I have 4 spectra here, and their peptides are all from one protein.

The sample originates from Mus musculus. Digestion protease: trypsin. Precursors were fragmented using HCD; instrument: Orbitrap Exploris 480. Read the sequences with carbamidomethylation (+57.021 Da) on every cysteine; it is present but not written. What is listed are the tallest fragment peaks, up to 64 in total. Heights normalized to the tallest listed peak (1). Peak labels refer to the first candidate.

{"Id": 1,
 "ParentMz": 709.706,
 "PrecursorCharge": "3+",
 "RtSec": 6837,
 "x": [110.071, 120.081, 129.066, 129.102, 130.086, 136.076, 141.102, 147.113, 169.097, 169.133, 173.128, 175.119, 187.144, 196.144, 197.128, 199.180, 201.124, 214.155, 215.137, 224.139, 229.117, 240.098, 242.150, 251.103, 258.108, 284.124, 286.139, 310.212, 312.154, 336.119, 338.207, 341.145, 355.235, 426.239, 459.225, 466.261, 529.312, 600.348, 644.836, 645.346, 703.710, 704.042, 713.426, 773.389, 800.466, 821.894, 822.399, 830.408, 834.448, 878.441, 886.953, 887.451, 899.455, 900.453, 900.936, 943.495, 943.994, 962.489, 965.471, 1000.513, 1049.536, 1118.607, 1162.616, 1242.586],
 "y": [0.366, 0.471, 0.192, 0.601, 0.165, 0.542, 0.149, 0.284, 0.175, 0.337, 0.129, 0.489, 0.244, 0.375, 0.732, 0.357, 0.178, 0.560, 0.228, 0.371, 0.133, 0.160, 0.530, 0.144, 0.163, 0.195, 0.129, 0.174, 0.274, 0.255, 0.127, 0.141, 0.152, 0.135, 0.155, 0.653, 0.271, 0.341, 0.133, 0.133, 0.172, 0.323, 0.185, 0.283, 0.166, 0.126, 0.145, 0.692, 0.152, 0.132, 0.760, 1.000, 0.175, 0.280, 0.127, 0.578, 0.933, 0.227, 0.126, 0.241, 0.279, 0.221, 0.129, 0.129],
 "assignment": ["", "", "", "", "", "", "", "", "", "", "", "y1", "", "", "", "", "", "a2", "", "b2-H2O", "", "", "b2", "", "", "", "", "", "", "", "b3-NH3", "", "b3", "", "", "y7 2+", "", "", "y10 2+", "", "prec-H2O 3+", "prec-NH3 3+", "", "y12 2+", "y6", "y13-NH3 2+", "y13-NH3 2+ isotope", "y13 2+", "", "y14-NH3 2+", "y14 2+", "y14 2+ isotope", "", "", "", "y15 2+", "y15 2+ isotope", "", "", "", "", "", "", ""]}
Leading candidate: QLILNEQLEDMRQELVR
Conf.: probable
Competing matches: none

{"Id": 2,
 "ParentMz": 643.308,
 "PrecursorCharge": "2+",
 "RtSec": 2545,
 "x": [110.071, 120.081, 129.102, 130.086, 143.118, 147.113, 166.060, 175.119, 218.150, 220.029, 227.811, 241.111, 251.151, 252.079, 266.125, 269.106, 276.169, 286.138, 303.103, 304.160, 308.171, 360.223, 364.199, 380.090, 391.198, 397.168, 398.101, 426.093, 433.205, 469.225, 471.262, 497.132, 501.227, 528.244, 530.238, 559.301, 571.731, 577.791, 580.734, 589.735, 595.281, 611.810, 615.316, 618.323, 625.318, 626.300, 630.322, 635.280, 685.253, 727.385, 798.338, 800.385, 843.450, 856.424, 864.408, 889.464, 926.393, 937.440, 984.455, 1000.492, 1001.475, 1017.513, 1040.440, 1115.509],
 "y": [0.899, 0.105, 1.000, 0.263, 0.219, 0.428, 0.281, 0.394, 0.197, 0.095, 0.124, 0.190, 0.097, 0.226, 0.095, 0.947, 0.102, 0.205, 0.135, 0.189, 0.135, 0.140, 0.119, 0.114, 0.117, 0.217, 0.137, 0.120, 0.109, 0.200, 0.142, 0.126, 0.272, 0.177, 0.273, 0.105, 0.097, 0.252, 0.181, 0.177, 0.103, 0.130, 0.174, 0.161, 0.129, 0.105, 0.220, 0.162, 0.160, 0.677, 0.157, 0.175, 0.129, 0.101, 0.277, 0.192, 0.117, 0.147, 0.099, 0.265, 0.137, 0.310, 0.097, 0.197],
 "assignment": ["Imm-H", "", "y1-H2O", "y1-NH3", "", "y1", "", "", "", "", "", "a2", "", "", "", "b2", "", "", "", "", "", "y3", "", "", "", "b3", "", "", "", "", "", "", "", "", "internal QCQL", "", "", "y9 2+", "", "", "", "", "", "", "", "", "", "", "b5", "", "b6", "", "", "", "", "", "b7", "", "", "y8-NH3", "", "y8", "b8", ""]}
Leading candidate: MHQCQLQNVK
Conf.: confident
Competing matches: none

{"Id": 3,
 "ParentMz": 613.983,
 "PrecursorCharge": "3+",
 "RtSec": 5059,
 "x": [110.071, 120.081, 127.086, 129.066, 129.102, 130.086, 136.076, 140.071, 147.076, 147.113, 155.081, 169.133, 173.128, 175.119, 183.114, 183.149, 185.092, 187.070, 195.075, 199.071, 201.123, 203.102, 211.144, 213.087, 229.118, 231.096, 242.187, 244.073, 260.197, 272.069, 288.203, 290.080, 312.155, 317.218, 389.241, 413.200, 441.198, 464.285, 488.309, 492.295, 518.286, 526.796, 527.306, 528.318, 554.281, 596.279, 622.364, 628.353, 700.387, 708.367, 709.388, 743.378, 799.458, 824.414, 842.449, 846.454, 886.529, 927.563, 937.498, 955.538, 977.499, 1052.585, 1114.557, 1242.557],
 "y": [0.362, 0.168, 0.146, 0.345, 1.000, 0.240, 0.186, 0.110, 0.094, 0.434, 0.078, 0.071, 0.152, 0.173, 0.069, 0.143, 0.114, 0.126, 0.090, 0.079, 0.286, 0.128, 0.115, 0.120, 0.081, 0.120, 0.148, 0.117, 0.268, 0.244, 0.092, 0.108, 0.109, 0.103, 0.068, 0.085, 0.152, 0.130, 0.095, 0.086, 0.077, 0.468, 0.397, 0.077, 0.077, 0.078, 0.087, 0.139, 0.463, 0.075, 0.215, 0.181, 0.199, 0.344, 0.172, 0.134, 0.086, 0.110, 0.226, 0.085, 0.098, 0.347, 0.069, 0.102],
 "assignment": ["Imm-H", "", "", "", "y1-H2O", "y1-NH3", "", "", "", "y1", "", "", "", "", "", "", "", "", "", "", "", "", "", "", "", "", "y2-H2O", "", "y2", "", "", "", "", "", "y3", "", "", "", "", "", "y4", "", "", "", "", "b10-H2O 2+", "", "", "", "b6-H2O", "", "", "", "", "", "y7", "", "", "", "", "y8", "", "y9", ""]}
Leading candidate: QELINQHMSQIEELK
Conf.: confident
Competing matches: none

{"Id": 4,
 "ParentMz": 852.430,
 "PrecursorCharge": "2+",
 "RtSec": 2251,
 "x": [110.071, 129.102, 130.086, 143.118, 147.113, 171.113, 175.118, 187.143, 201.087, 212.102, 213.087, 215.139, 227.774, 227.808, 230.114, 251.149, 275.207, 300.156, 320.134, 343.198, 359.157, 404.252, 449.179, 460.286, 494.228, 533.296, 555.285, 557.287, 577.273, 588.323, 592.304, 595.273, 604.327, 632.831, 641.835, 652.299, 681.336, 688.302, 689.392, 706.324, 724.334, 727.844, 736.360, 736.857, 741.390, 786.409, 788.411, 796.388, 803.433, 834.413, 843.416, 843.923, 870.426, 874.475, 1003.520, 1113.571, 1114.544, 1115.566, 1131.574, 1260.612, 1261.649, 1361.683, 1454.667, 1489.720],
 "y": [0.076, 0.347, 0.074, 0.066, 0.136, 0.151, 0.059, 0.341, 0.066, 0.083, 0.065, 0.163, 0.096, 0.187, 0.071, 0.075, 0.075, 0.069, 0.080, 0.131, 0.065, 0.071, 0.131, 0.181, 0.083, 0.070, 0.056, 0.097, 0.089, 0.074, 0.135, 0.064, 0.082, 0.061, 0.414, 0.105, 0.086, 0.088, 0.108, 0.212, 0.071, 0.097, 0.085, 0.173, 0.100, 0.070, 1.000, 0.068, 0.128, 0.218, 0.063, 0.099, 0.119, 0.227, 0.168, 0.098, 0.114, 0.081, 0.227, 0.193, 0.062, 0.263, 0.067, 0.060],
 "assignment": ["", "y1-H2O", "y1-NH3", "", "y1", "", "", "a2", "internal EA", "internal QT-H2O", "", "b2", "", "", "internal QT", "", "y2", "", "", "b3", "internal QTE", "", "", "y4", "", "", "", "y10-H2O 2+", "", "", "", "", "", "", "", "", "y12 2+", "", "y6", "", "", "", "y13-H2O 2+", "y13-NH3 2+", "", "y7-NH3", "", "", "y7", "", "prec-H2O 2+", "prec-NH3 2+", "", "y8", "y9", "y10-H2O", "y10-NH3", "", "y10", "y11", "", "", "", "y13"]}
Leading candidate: TLQTEQEANTQGQKK
Conf.: confident
Competing matches: none

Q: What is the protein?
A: A-kinase anchor protein 9 (Akap9, Q70FJ1).